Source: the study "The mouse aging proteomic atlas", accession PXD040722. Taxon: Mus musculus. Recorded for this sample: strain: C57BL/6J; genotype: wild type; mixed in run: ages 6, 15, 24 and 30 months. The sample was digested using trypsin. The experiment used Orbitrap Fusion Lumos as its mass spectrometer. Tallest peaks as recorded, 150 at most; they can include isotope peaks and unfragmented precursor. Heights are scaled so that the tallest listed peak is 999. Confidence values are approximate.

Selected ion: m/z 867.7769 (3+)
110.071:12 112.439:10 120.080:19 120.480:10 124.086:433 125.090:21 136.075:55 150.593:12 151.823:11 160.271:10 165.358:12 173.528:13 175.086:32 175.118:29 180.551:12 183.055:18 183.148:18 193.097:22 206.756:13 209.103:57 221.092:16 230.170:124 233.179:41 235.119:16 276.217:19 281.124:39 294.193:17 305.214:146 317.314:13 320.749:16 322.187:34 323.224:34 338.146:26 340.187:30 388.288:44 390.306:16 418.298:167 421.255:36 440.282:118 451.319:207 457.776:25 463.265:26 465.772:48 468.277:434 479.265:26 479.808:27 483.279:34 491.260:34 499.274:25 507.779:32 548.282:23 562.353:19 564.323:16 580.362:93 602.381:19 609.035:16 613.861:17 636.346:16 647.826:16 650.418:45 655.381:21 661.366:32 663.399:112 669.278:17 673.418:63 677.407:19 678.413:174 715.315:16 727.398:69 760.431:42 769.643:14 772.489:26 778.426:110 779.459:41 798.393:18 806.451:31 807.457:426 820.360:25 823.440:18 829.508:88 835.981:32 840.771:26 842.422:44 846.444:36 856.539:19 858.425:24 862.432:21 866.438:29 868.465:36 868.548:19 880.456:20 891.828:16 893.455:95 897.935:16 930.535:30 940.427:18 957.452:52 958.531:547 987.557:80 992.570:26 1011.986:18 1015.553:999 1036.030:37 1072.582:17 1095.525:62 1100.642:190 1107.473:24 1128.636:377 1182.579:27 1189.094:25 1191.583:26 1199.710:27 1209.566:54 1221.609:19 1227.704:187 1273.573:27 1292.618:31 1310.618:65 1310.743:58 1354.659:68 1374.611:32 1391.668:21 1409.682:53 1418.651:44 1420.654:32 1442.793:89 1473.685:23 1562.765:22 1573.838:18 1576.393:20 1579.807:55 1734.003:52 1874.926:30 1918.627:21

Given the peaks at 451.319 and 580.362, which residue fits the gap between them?
The gap is 129.043, which matches glutamate (E), residue mass 129.043.

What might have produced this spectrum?
* (tmtpro)-YPIEHGIITNW(ox)DDM(ox)EK(tmtpro)	probable, 90%

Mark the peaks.
451.319: y1
580.362: y2
727.398: y3
842.422: y4
957.452: y5
1273.573: y7
1374.611: y8
897.935: y12(2+)
468.277: b1
678.413: b3
807.457: b4
1227.704: b8
1442.793: b10
880.456: b12(2+)
1874.926: b13
562.353: y2-H2O
663.399: y3-CH4SO
778.426: y4-CH4SO
893.455: y5-CH4SO
940.427: y5-NH3
1095.525: y6-CH4SO
1209.566: y7-CH4SO
1310.618: y8-CH4SO
1310.743: b9-H2O
440.282: a1
650.418: a3
779.459: a4
1199.710: a8
846.444: p-CH4SO(3+)
340.187: PIE internal
421.255: HGII internal
110.071: immonium H
136.075: immonium Y
305.214: intact tag

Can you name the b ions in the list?
b1, b3, b4, b8, b10, b12 and b13.

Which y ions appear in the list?
y1, y2, y3, y4, y5, y7, y8 and y12.